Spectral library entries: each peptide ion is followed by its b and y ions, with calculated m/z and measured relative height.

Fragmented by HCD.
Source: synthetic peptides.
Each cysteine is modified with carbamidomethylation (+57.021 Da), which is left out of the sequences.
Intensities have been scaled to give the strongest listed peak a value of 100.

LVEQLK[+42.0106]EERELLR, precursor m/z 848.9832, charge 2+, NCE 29
(175.119, 82) "y(1)"
(213.160, 23) "b(2)"
(342.202, 7) "b(3)"
(401.287, 29) "y(3)"
(408.240, 6) "y(6)^2"
(470.261, 9) "b(4)"
(530.330, 9) "y(4)"
(583.345, 10) "b(5)"
(648.843, 11) "b(10)^2"
(678.386, 100) "y(10)^2"
(686.431, 34) "y(5)"
(742.907, 21) "y(11)^2"
(815.473, 24) "y(6)"
(1296.679, 26) "b(10)"
(1522.848, 51) "b(12)"

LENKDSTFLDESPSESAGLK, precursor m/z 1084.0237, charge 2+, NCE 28
(147.113, 11) "y(1)"
(260.197, 7) "y(2)"
(317.218, 22) "y(3)"
(357.177, 13) "b(3)"
(388.255, 16) "y(4)"
(475.287, 33) "y(5)"
(485.272, 18) "b(4)"
(582.283, 7) "b(10)^2"
(600.299, 50) "b(5)"
(604.330, 7) "y(6)"
(687.331, 23) "b(6)"
(691.362, 4) "y(7)"
(788.415, 89) "y(8)"
(875.447, 63) "y(9)"
(905.939, 30) "y(17)^2"
(935.447, 34) "b(8)"
(954.429, 20) "b(18)^2"
(962.960, 100) "y(18)^2"
(1004.490, 78) "y(10)"
(1010.971, 10) "b(19)^2"
(1027.482, 12) "y(19)^2"
(1048.531, 40) "b(9)"
(1119.516, 87) "y(11)"
(1163.558, 45) "b(10)"
(1232.600, 61) "y(12)"
(1292.600, 23) "b(11)"
(1379.669, 60) "y(13)"
(1480.717, 22) "y(14)"
(1567.749, 33) "y(15)"
(1682.776, 20) "y(16)"
(1692.760, 2) "b(15)"

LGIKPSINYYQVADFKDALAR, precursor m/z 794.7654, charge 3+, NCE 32
(171.113, 10) "b(2)"
(175.119, 17) "y(1)"
(246.156, 8) "y(2)"
(284.197, 10) "b(3)"
(337.203, 6) "y(6)^2"
(359.240, 6) "y(3)"
(410.737, 23) "y(7)^2"
(430.277, 49) "y(4)"
(468.251, 8) "y(8)^2"
(493.787, 17) "b(9)^2"
(503.769, 18) "y(9)^2"
(509.345, 4) "b(5)"
(545.304, 43) "y(5)"
(553.304, 17) "y(10)^2"
(596.377, 4) "b(6)"
(617.333, 6) "y(11)^2"
(639.348, 8) "b(11)^2"
(673.399, 23) "y(6)"
(688.882, 2) "b(12)^2"
(698.865, 10) "y(12)^2"
(709.461, 12) "b(7)"
(780.396, 6) "y(13)^2"
(820.468, 46) "y(7)"
(823.504, 46) "b(8)"
(837.418, 12) "y(14)^2"
(893.960, 8) "y(15)^2"
(935.495, 52) "y(8)"
(937.476, 16) "y(16)^2"
(977.009, 7) "b(17)^2"
(986.002, 86) "y(17)^2"
(1006.532, 100) "y(9)"
(1050.050, 10) "y(18)^2"
(1105.600, 54) "y(10)"
(1106.592, 31) "y(19)^2"
(1135.102, 1) "y(20)^2"
(1149.630, 17) "b(10)"
(1233.659, 34) "y(11)"
(1277.689, 10) "b(11)"
(1376.757, 2) "b(12)"
(1396.722, 24) "y(12)"
(1559.785, 6) "y(13)"
(1562.821, 4) "b(14)"
(1673.828, 5) "y(14)"

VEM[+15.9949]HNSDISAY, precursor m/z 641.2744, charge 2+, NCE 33
(182.081, 100) "y(1)"
(229.118, 7) "b(2)"
(253.118, 33) "y(2)"
(340.150, 6) "y(3)"
(376.154, 2) "b(3)"
(415.161, 21) "b(7)^2"
(471.703, 2) "b(8)^2"
(513.213, 6) "b(4)"
(515.219, 7) "b(9)^2"
(550.737, 2) "b(10)^2"
(627.255, 11) "b(5)"
(714.288, 12) "b(6)"
(829.315, 68) "b(7)"
(942.399, 23) "b(8)"
(1029.431, 11) "b(9)"
(1100.468, 4) "b(10)"

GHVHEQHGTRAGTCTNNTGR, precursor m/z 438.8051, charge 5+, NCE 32
(175.119, 21) "y(1)"
(195.088, 100) "b(2)"
(216.111, 3) "b(4)^2"
(232.140, 84) "y(2)"
(294.156, 35) "b(3)"
(333.188, 55) "y(3)"
(344.662, 11) "b(6)^2"
(413.191, 19) "b(7)^2"
(423.206, 13) "b(12)^3"
(431.215, 23) "b(4)"
(441.702, 4) "b(8)^2"
(447.231, 43) "y(4)"
(456.889, 45) "b(13)^3"
(501.567, 24) "y(14)^3"
(510.232, 13) "b(14)^3"
(526.233, 3) "y(10)^2"
(543.915, 3) "b(15)^3"
(544.254, 17) "y(15)^3"
(560.258, 14) "b(5)"
(561.274, 16) "y(5)"
(604.283, 5) "y(11)^2"
(634.306, 4) "b(12)^2"
(654.807, 4) "y(12)^2"
(684.829, 10) "b(13)^2"
(688.316, 18) "b(6)"
(764.845, 5) "b(14)^2"
(825.375, 3) "b(7)"
(872.390, 4) "b(16)^2"

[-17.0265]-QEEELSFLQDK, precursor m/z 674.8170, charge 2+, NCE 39
(147.113, 15) "y(1)"
(241.082, 100) "b(2)"
(262.140, 35) "y(2)"
(370.124, 36) "b(3)"
(390.198, 25) "y(3)"
(499.167, 16) "b(4)"
(503.282, 33) "y(4)"
(612.251, 1) "b(5)"
(650.351, 19) "y(5)"
(699.283, 2) "b(6)"
(737.383, 42) "y(6)"
(850.467, 13) "y(7)"
(979.509, 2) "y(8)"

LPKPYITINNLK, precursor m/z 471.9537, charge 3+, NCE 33
(147.113, 11) "y(1)"
(211.144, 8) "b(2)"
(260.197, 14) "y(2)"
(300.181, 3) "b(5)^2"
(301.187, 3) "y(5)^2"
(339.239, 8) "b(3)"
(374.240, 8) "y(3)"
(488.283, 78) "y(4)"
(538.311, 33) "y(9)^2"
(599.355, 50) "b(5)"
(601.367, 58) "y(5)"
(602.358, 28) "y(10)^2"
(702.414, 100) "y(6)"
(712.439, 14) "b(6)"
(813.487, 8) "b(7)"
(815.499, 22) "y(7)"
(978.562, 11) "y(8)"
(1075.615, 64) "y(9)"

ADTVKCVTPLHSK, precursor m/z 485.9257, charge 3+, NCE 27
(147.113, 2) "y(1)"
(187.071, 14) "b(2)"
(234.145, 4) "y(2)"
(288.119, 5) "b(3)"
(291.174, 22) "y(5)^2"
(338.160, 3) "b(6)^2"
(341.698, 5) "y(6)^2"
(371.204, 12) "y(3)"
(387.187, 2) "b(4)"
(387.694, 2) "b(7)^2"
(438.218, 23) "b(8)^2"
(471.247, 4) "y(8)^2"
(484.288, 5) "y(4)"
(486.745, 2) "b(9)^2"
(515.282, 2) "b(5)"
(535.295, 10) "y(9)^2"
(581.341, 100) "y(5)"
(584.829, 6) "y(10)^2"
(635.353, 22) "y(11)^2"
(675.313, 17) "b(6)"
(682.388, 15) "y(6)"
(692.866, 13) "y(12)^2"
(774.381, 18) "b(7)"
(781.457, 3) "y(7)"
(875.429, 3) "b(8)"
(941.487, 4) "y(8)"

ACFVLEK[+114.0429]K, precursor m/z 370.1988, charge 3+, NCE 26
(147.113, 11) "y(1)"
(232.075, 91) "b(2)"
(316.192, 3) "y(4)^2"
(365.727, 1) "y(5)^2"
(379.143, 35) "b(3)"
(389.251, 39) "y(2)"
(439.261, 2) "y(6)^2"
(478.212, 17) "b(4)"
(518.293, 27) "y(3)"
(591.296, 2) "b(5)"
(631.377, 100) "y(4)"
(730.446, 40) "y(5)"
(877.514, 4) "y(6)"